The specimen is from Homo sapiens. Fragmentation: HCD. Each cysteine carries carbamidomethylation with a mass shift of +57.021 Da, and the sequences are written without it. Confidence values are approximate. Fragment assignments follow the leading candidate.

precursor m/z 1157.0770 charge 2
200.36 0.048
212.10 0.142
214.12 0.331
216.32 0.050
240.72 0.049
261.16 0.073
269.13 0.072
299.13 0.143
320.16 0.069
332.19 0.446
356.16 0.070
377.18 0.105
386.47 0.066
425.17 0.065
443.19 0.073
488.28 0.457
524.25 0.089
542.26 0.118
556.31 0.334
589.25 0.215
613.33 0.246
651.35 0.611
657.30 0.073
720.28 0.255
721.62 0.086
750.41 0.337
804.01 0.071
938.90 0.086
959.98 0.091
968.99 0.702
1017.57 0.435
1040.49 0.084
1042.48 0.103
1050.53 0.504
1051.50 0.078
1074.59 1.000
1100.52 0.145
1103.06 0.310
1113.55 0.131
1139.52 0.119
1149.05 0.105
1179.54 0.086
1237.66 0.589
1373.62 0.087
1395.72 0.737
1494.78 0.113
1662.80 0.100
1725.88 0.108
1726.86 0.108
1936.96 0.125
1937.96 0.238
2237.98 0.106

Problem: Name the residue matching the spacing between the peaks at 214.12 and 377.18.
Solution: Spacing 163.06 -> tyrosine (Y), residue mass 163.06.

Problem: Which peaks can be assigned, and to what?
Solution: 1074.59: y11, 1395.72: y14, 968.99: y20^2, 651.35: y6, 1237.66: y12, 1050.53: y21^2, 488.28: y5, 332.19: y3, 1017.57: y10, 750.41: y7, 214.12: b2, 1937.96: y20 isotope, 299.13: internal PNS, 212.10: internal PN, 1936.96: y20, 542.26: internal PNSGSV, 1494.78: y15, 1725.88: y18, 377.18: b3, 1662.80: b17, 959.98: y20-H2O^2, 261.16: y2, 657.30: b6-H2O, 443.19: internal PNSGS, 356.16: internal PNSG, 320.16: internal VYG

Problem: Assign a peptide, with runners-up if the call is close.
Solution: VNYPNSGSVSAYGPGLVYGVANK
Certainty: 0.99